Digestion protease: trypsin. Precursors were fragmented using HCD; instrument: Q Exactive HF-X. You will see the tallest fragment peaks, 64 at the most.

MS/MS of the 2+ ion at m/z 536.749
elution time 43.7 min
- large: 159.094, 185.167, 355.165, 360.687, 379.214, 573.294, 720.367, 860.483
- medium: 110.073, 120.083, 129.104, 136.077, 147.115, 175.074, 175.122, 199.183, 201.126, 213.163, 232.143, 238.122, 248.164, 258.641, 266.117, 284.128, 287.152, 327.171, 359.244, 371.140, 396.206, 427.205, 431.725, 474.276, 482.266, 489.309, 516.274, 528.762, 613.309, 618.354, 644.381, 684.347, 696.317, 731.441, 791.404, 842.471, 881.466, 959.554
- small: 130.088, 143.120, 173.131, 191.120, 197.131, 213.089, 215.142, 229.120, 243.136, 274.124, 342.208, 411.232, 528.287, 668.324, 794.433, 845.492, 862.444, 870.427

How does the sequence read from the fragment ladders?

The neutral mass of the precursor (m/z 536.749, 2+) is 1071.483 Da.

For the y series, read from the C-terminus and start from water plus a proton (19.018):
y1 147.115: +128.097 = K
y2 248.164: +101.049 = T
y3 411.232: +163.068 = Y
y4 482.266: +71.034 = A
y5 613.309: +131.043 = M
y6 684.347: +71.038 = A
y7 870.427: +186.080 = W
MH+ exceeds the last y ion by 202.06, corresponding to a gap consistent with A + M, or C + V, or D + S

Sequence with mass gaps: <202.06>WAMAYTK.

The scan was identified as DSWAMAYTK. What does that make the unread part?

202.06: DS, 202.059 by calculation
Calculated mass 1071.470 Da; observed 1071.483 Da.

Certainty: 99%
Marked peaks: 129.104 [y1-H2O+], 130.088 [y1-NH3+], 136.077 [imm. Y], 147.115 [y1+], 159.094 [imm. W], 175.074 [a2+], 248.164 [y2+], 371.140 [b3-H2O+], 411.232 [y3+], 427.205 [y7-NH3++], 482.266 [y4+], 613.309 [y5+], 684.347 [y6+], 870.427 [y7+]
Probably mixed in: IVELETQLK (2+, m/z 536.82): 213.163 [b2+], 342.208 [b3+], 489.309 [y4+], 618.354 [y5+], 731.441 [y6+], 860.483 [y7+], 959.554 [y8+]